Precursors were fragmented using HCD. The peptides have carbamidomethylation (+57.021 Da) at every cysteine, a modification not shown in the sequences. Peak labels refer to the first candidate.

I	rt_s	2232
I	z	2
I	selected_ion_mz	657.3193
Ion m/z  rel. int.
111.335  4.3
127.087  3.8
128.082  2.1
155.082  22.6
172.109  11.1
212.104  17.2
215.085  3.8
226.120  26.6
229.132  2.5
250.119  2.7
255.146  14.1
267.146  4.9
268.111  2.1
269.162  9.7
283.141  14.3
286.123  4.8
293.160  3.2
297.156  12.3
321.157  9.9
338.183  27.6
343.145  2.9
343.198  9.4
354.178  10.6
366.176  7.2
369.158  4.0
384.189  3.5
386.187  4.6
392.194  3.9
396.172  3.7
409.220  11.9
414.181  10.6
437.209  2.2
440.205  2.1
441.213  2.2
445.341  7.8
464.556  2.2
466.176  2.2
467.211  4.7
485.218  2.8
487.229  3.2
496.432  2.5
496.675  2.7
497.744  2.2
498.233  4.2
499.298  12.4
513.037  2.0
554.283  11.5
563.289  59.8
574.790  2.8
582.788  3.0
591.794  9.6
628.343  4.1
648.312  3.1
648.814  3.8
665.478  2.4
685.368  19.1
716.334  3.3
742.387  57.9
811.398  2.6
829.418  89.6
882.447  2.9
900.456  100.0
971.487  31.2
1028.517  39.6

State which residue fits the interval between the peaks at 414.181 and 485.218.
A difference of 71.037 is observed; it matches alanine (A), residue mass 71.037.

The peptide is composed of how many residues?
14 amino acid residues.

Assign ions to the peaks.
343.20 y3; 499.30 y4; 628.34 y5; 685.37 y6; 742.39 y7; 829.42 y8; 900.46 y9; 971.49 y10; 1028.52 y11; 563.29 y12 2+; 591.79 y13 2+; 286.12 b3; 343.15 b4; 414.18 b5; 485.22 b6; 811.40 y8-H2O; 882.45 y9-H2O; 554.28 y12-H2O 2+; 582.79 y13-H2O 2+; 268.11 b3-H2O; 396.17 b5-H2O; 467.21 b6-H2O; 386.19 a5; 648.31 prec-H2O 2+; 648.81 prec-NH3 2+; 127.09 int(GP-CO); 155.08 int(GP); 212.10 int(PN); 226.12 int(PGA); 283.14 int(GPGA); 297.16 int(PGAA); 384.19 int(PGAAS); 441.21 int(PGAASG)

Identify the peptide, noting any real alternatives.
MGPGAASGGERPNL (99%)